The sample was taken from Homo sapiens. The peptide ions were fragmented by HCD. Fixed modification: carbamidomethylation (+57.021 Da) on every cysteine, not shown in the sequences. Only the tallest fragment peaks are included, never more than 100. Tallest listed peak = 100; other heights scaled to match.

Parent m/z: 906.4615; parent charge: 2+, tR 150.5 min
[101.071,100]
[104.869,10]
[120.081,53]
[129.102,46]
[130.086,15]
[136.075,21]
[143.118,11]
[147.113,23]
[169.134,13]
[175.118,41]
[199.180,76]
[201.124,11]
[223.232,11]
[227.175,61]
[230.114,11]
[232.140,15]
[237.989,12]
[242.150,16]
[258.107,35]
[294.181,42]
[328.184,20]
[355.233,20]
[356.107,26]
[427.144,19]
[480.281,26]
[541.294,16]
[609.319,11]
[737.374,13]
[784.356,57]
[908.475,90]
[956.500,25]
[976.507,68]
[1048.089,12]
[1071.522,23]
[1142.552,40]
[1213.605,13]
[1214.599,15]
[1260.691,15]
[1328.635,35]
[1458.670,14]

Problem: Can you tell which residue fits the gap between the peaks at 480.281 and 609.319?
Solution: The separation is 129.038, consistent with glutamate (E) at residue mass 129.043.

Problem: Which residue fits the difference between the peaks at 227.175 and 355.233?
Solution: Gap: 128.058 | Match: glutamine (Q) | Residue mass: 128.059

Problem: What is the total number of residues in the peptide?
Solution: 16 residues.

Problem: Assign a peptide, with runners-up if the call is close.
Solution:
1. ILQEDAADSFLESVFK	very strong, 99%

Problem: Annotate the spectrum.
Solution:
| m/z | ion |
|---|---|
| 101.071 | immonium Q |
| 120.081 | immonium F |
| 129.102 | y1-H2O |
| 130.086 | y1-NH3 |
| 147.113 | y1 |
| 199.180 | a2 |
| 227.175 | b2 |
| 230.114 | internal-QE-CO |
| 242.150 | internal-LQ |
| 258.107 | internal-QE |
| 294.181 | y2 |
| 355.233 | b3 |
| 480.281 | y4 |
| 609.319 | y5 |
| 784.356 | y14-H2O++ |
| 956.500 | y8 |
| 1071.522 | y9 |
| 1142.552 | y10 |
| 1213.605 | y11 |
| 1214.599 | y11 isotope |
| 1328.635 | y12 |